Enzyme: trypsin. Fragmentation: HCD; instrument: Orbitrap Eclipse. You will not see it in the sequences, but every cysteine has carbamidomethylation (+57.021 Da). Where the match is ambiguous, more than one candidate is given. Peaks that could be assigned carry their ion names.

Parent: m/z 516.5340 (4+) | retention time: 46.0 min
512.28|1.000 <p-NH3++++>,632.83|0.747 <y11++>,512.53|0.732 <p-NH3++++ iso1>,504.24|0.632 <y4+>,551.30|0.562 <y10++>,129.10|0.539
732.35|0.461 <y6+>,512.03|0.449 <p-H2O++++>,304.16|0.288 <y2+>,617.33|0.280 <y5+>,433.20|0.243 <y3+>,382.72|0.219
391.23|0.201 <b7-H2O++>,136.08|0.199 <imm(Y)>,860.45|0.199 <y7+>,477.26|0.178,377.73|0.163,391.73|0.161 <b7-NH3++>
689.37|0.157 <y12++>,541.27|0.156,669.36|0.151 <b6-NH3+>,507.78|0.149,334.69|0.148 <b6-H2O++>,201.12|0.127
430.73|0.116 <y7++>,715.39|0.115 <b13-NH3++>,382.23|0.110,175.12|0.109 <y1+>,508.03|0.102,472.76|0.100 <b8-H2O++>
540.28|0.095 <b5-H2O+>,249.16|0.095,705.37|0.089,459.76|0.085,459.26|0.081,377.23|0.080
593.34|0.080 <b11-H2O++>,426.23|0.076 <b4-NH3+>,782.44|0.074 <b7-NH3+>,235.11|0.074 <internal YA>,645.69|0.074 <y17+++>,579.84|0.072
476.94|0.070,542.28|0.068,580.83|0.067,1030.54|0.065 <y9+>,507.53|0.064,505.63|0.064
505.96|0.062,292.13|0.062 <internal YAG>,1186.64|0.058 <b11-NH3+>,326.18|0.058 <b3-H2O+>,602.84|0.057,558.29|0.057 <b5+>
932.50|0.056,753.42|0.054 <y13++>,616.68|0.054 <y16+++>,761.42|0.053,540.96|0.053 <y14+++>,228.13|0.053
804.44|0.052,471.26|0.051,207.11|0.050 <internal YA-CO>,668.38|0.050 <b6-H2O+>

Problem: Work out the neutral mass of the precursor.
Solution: The expression (m/z − 1.00728) × 4 evaluates to 2062.107 Da.

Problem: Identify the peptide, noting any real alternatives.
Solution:
1. QSKVDKLYAGLKDLAEER (99%)

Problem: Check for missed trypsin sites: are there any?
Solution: It contains 3, located after K3, K6 and K12.

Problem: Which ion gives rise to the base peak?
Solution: Ion: p-NH3++++. m/z: 512.28. Corresponds to the whole peptide after loss of ammonia.